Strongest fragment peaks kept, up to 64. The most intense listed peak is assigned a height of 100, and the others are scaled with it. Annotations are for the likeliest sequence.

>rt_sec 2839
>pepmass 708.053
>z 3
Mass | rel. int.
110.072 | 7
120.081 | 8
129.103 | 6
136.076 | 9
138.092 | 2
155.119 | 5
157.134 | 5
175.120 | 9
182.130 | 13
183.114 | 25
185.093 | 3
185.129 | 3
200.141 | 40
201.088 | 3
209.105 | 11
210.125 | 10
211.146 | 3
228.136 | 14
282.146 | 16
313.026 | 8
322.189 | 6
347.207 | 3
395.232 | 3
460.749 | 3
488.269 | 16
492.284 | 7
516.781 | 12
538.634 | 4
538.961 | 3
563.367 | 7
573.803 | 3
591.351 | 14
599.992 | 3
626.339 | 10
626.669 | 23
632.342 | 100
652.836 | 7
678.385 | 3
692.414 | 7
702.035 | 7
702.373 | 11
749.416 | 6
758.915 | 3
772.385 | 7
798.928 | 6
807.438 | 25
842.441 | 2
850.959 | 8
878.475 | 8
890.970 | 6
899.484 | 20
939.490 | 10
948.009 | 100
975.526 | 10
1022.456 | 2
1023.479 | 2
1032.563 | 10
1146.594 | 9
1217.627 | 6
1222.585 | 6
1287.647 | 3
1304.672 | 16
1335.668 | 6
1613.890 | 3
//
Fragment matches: imm. F (120.08) | y1 (175.12) | internal PS (185.09) | a2 (200.14) | b2-H2O (210.13) | internal PL (211.15) | b2 (228.14) | internal PPS (282.15) | y2 (322.19) | internal PSPL (395.23) | y8²⁺ (488.27) | internal PPSPL (492.28) | y9²⁺ (516.78) | y4 (563.37) | y10²⁺ (573.80) | internal PPSPLV (591.35) | y17³⁺ (599.99) | y18³⁺ (632.34) | y12²⁺ (652.84) | y5 (692.41) | y13²⁺ (702.37) | y14²⁺ (758.92) | y15-NH3²⁺ (798.93) | y15²⁺ (807.44) | y16-NH3²⁺ (842.44) | y16²⁺ (850.96) | y7 (878.48) | y17-NH3²⁺ (890.97) | y17²⁺ (899.48) | y18-NH3²⁺ (939.49) | y18²⁺ (948.01) | y8 (975.53) | y9 (1032.56) | y10 (1146.59) | y11 (1217.63) | y12-NH3 (1287.65) | y12 (1304.67) | y15 (1613.89)
ID: QVPPSPLVSANGPGEEKLFR (confidence 99%)
PTMs: none
Calculated monoisotopic mass: 2121.1219 Da
Share of listed intensity explained: 75%
Backbone bonds with an ion: 16 of 19
Measured neutral mass: 2121.137 Da

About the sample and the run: This sample is of Homo sapiens origin. Fragmentation was carried out by HCD.